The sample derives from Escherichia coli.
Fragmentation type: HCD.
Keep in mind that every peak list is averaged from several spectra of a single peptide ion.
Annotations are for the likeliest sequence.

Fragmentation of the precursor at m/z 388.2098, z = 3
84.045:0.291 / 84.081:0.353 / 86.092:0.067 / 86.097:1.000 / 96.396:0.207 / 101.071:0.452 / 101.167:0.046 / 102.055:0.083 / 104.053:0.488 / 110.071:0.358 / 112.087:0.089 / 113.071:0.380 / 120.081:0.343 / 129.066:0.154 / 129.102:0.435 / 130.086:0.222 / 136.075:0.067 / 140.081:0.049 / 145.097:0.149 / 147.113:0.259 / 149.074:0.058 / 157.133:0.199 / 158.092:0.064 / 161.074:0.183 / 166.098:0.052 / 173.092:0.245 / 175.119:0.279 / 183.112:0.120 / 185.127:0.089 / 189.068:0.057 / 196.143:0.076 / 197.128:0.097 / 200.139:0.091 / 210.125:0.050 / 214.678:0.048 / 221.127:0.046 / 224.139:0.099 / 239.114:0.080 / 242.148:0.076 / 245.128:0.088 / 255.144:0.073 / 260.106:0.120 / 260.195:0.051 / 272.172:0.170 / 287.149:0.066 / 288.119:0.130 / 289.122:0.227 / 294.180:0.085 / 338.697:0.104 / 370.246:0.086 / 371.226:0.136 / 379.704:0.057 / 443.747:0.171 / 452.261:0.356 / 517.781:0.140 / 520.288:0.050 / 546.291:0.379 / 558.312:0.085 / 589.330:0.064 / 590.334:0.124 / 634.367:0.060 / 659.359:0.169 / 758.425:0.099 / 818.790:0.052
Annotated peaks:
175.119: y(1)+
272.172: y(2)+
338.697: y(5)++
452.261: y(7)++
517.781: y(8)++
546.291: y(9)++
129.066: b(2)+
260.106: b(3)+
158.092: y(1)-NH3+
255.144: y(2)-NH3+
558.312: y(4)-NH3+
659.359: y(5)-NH3+
758.425: y(6)-NH3+
443.747: y(7)-NH3++
101.071: a(2)+
84.045: imm(Q-NH3)
104.053: imm(M)
112.087: imm(R-NH3)
120.081: imm(F)
Rank 1: AGMQVTFRPR
Confidence in the match: near certain
Close rivals: none close
Modifications: none
Chemical formula: C50H83N17O13S
Calculated mass: 1161.6077 Da
Share of listed intensity explained: 38%
Stretches of unproven order: Q4-V5, T6-R8